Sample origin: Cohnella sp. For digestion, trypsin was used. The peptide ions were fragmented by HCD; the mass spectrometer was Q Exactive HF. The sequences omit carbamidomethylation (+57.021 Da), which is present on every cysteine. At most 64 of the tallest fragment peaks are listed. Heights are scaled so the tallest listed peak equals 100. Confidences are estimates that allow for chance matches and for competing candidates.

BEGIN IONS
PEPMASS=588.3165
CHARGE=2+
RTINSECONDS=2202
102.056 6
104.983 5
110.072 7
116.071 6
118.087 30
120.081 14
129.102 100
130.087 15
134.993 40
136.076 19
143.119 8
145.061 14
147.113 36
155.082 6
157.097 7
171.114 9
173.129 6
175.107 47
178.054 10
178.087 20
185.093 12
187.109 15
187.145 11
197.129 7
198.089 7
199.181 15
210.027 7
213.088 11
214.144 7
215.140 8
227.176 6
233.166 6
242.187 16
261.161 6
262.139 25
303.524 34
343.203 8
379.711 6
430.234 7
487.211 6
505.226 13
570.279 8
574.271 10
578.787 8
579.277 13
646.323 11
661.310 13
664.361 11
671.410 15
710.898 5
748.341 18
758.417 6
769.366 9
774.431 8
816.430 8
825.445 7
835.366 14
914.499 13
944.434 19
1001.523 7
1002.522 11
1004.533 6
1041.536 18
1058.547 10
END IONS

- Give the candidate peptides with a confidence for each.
  - LKVSSGVN[Deamidated]GASGV, probability 95%

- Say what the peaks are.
  y1 at 118.087, y2-H2O at 157.097, y2 at 175.107, b2 at 242.187, y3 at 262.139, y6-H2O at 487.211, y6 at 505.226, y8 at 661.310, b7 at 671.410, y9 at 748.341, b9-H2O at 825.445, y10 at 835.366, b10 at 914.499, b11 at 1001.523, b12-NH3 at 1041.536, b12 at 1058.547

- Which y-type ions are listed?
  y1, y2, y3, y6, y8, y9 and y10.

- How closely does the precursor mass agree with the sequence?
  Using the theoretical m/z of 588.3170, one obtains an error of -0.8 ppm.

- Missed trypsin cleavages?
  1 found, after K2.